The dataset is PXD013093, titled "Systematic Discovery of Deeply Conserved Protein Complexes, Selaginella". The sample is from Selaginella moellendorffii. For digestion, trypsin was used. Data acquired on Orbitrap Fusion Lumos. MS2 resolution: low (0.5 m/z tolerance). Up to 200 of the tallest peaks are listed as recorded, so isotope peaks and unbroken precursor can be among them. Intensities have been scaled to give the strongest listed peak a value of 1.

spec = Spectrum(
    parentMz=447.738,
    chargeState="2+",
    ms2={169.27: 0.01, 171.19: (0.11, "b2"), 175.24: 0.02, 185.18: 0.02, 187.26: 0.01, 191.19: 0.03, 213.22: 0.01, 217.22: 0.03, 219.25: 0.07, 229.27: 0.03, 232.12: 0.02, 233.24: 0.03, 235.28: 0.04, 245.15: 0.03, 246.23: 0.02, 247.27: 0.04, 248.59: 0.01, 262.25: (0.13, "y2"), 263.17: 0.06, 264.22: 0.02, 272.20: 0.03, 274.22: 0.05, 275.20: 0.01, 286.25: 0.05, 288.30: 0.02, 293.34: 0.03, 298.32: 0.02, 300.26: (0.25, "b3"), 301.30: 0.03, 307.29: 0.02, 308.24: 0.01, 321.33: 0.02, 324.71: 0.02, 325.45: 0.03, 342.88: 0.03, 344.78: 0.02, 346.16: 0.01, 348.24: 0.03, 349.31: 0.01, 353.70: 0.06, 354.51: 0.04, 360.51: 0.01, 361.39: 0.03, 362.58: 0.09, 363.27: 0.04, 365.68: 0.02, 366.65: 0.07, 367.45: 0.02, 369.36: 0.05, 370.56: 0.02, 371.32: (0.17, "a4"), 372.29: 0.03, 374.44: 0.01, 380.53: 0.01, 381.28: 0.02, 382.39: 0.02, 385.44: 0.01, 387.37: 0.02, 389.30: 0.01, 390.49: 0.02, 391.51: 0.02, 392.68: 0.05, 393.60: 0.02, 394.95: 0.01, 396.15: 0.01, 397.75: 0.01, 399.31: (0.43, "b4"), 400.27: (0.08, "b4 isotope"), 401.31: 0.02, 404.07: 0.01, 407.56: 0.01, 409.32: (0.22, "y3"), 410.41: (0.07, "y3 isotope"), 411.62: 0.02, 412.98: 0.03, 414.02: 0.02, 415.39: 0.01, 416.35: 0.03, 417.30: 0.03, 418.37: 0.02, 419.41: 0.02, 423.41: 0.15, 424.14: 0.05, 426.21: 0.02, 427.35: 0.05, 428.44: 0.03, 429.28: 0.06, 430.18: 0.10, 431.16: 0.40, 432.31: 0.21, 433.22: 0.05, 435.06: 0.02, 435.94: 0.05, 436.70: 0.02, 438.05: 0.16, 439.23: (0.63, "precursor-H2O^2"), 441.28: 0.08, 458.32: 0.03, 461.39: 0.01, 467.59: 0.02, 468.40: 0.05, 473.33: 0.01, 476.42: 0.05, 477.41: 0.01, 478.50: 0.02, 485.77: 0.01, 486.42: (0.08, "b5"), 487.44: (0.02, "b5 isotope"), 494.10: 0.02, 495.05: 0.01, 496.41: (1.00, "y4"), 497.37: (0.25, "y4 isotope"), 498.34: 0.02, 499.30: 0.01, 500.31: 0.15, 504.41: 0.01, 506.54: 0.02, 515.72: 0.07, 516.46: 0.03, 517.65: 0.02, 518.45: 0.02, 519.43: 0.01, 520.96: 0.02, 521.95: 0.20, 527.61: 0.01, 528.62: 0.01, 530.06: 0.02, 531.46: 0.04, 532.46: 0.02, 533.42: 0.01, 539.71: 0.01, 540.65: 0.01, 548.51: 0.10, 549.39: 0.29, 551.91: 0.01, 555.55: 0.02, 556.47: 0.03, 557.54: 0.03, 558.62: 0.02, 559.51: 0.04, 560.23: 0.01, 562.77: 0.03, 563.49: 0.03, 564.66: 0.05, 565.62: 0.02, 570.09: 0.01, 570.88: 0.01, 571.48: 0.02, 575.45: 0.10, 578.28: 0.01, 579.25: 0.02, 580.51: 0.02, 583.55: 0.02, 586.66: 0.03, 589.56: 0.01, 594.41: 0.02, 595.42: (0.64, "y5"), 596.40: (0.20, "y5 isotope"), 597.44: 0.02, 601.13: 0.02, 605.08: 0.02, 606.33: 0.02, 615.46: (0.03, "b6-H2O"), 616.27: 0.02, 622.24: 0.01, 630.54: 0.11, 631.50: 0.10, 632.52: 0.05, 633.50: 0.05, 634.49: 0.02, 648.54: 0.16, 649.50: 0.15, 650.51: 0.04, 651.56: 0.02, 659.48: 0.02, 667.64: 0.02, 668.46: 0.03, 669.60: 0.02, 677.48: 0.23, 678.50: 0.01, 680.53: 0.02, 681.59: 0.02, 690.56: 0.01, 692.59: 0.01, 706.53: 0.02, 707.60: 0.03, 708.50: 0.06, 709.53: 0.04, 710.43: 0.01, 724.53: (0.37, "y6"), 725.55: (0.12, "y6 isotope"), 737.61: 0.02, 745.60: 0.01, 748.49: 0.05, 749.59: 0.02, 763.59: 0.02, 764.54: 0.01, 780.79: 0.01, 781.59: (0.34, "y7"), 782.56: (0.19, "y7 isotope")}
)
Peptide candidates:
1) LGEVSFSR [almost certain, 99%]
PTMs: none
Chemical formula: C39H63N11O13
Monoisotopic mass: 893.4607 Da
Measured neutral mass: 893.461 Da